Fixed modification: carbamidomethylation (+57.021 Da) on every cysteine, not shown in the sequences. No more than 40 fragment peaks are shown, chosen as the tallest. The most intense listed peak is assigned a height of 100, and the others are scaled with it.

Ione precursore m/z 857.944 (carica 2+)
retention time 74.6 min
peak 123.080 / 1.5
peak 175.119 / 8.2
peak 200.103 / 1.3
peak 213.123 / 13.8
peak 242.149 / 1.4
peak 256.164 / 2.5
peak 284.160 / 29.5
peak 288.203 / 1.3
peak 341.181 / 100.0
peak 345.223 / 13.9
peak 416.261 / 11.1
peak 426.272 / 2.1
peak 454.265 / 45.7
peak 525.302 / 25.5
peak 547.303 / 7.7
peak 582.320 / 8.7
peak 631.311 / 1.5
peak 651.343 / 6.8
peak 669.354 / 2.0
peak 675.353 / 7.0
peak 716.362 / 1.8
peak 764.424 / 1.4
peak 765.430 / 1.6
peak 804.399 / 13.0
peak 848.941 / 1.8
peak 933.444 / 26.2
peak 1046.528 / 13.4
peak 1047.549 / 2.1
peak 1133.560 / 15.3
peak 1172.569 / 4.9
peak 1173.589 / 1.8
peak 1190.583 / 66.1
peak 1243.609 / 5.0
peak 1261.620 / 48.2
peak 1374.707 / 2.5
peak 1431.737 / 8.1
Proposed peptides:
- [Formyl]-LAAGLAGSLEEQMAGLR, fairly high, 90%
Monoisotopic mass: 1713.8720 Da
Matched intensity: 99%
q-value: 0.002
From protein: Alpha-actinin-3 (Actn3, O88990)
Residues: 669-685
Organism: Mus musculus
Order not fixed by the main ion series: L1-A2
Identified fragments:
peak 123.080 / 1.5 (unassigned)
peak 175.119 / 8.2 (y1)
peak 200.103 / 1.3 (internal-AAG)
peak 213.123 / 13.8 (b2)
peak 242.149 / 1.4 (internal-AGL)
peak 256.164 / 2.5 (a3)
peak 284.160 / 29.5 (b3)
peak 288.203 / 1.3 (y2)
peak 341.181 / 100.0 (b4)
peak 345.223 / 13.9 (y3)
peak 416.261 / 11.1 (y4)
peak 426.272 / 2.1 (a5)
peak 454.265 / 45.7 (b5)
peak 525.302 / 25.5 (b6)
peak 547.303 / 7.7 (y5)
peak 582.320 / 8.7 (b7)
peak 631.311 / 1.5 (y12++)
peak 651.343 / 6.8 (b8-H2O)
peak 669.354 / 2.0 (b8)
peak 675.353 / 7.0 (y6)
peak 716.362 / 1.8 (y14++)
peak 764.424 / 1.4 (b9-H2O)
peak 765.430 / 1.6 (unassigned)
peak 804.399 / 13.0 (y7)
peak 848.941 / 1.8 (p-H2O++)
peak 933.444 / 26.2 (y8)
peak 1046.528 / 13.4 (y9)
peak 1047.549 / 2.1 (unassigned)
peak 1133.560 / 15.3 (y10)
peak 1172.569 / 4.9 (y11-H2O)
peak 1173.589 / 1.8 (unassigned)
peak 1190.583 / 66.1 (y11)
peak 1243.609 / 5.0 (y12-H2O)
peak 1261.620 / 48.2 (y12)
peak 1374.707 / 2.5 (y13)
peak 1431.737 / 8.1 (y14)

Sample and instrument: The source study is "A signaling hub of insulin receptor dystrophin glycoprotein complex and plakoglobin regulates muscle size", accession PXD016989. The sample under study is from Mus musculus. Sample conditions: extract: anion exchange (Resource Q) protein complex fraction, SDS-PAGE lane in-gel digest. Peptides were produced with trypsin as the protease. Mass spectrometer: Q Exactive. Fragmentation method: HCD.